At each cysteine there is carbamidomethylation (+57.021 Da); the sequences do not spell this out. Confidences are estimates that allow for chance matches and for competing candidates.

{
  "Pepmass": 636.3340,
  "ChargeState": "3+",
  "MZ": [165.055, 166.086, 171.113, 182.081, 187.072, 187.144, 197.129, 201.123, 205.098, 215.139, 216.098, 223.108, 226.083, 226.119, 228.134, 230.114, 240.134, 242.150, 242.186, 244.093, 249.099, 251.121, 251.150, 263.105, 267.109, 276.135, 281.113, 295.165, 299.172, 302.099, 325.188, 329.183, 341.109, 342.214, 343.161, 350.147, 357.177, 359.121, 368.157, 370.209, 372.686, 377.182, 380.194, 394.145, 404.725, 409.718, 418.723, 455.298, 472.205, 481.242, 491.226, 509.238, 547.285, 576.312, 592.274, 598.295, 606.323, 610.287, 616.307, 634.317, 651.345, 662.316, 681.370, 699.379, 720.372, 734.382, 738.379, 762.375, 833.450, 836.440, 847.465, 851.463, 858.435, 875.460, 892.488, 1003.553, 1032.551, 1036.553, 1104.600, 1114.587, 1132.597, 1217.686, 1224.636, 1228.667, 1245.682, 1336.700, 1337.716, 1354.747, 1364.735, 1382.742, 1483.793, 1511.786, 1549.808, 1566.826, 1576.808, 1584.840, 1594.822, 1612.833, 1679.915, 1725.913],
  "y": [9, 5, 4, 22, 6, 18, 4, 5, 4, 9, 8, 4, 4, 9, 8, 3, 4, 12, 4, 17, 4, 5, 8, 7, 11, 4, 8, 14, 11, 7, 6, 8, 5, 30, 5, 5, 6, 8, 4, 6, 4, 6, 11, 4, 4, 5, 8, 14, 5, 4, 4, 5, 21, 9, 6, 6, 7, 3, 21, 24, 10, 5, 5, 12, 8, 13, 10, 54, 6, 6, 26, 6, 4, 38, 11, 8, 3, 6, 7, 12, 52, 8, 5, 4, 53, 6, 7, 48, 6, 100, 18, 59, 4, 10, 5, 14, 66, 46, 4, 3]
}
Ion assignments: 182.081 y1 | 295.165 y2 | 662.316 y5 | 547.285 b5 | 634.317 b6 | 762.375 b7 | 875.460 b8 | 1003.553 b9 | 1132.597 b10 | 1245.682 b11 | 1382.742 b12 | 1511.786 b13 | 1612.833 b14 | 1725.913 b15 | 616.307 b6-18 | 372.686 b7-18^2 | 858.435 b8-17 | 1114.587 b10-18 | 1364.735 b12-18 | 1594.822 b14-18 | 606.323 a6 | 734.382 a7 | 847.465 a8 | 1104.600 a10 | 1217.686 a11 | 1354.747 a12 | 1483.793 a13 | 1584.840 a14 | 187.144 internal-TL-28 | 197.129 internal-TL-18 | 215.139 internal-TL | 216.098 internal-SQ | 242.150 internal-QL | 242.186 internal-LK | 249.099 internal-HE-18 | 251.150 internal-IH | 267.109 internal-HE | 329.183 internal-SQL | 350.147 internal-HET-18 | 368.157 internal-HET | 380.194 internal-EIH | 481.242 internal-IHET | 509.238 internal-EIHE
Proposed peptide: RTTSTSQLKEIHETLY
Confidence: firm, 99%
Modified residues: none
Calculated monoisotopic mass: 1905.9796 Da
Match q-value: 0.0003
Measured neutral mass: 1905.980 Da
Stretches of unproven order: R1-T5

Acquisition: Biological source: Caenorhabditis elegans. The sample: strain: syp-4::ha(ie29); gfp::cosa-1(meIs8); genotype: HA-tagged SYP-4, GFP-tagged COSA-1; material: meiotic nuclei from germline; time: young adult (48 hours after L1); medium: peptone-enriched nematode growth medium with E. coli OP50; treatment: bait: anti-HA antibody (SYP-4::HA); extract: anti-HA immunoprecipitation, in-gel digestion. The protease used was chymotrypsin.